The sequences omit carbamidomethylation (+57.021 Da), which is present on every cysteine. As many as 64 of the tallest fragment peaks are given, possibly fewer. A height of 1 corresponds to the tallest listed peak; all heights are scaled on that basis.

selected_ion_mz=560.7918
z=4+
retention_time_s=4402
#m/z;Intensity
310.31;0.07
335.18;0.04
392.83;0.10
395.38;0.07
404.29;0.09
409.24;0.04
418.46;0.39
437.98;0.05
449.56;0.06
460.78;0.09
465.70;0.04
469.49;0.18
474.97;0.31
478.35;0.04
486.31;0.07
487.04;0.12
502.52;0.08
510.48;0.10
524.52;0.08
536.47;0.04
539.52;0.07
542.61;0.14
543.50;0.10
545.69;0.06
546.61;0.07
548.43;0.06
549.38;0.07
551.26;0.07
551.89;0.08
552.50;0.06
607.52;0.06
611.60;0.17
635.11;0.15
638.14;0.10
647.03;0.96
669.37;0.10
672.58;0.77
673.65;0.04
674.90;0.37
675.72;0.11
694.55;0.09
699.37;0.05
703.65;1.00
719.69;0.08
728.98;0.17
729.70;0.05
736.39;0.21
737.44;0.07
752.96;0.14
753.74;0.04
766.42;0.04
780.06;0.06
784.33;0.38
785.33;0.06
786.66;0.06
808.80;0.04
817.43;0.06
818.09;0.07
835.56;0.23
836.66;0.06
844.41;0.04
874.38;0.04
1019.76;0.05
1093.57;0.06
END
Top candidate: VHQIEEVLAKPVIDDEDYK
Confidence: secure
Also possible: nothing close
Elemental formula: C100H158N24O34; Monoisotopic mass: 2239.1372 Da; Precursor error: +0.4 ppm; Intensity explained: 67%; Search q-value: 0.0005; From protein: Ubiquitin carboxyl-terminal hydrolase 1 (UBP1, P25037); Species: Saccharomyces cerevisiae; Measured neutral mass: 2239.138 Da
Fragment assignments:
310.31  y(2)
392.83  y(6)++
418.46  b(7)++
469.49  y(12)+++
474.97  b(8)++
478.35  b(4)
510.48  b(9)++
607.52  b(5)
611.60  y(10)++
647.03  y(11)++
669.37  y(5)
672.58  b(12)++
694.55  y(12)-H2O++
703.65  y(12)++
728.98  b(13)++
736.39  b(6)
737.44  b(6) iso1
752.96  y(13)++
766.42  y(6)-H2O
784.33  y(6)
785.33  y(6) iso1
786.66  b(14)++
835.56  b(7)
836.66  b(7) iso1
1019.76  b(9)
1093.57  y(9)

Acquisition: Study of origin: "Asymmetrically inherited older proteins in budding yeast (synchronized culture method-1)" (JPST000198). Sample origin: Saccharomyces cerevisiae. Conditions of this sample: material: mother cells; treatment: alpha-factor synchronization; time: one cell cycle after G1 release; fraction: fraction 4. Proteins were digested with trypsin. The mass spectrometer was LTQ Orbitrap. Fragment m/z values are accurate only to about 0.5.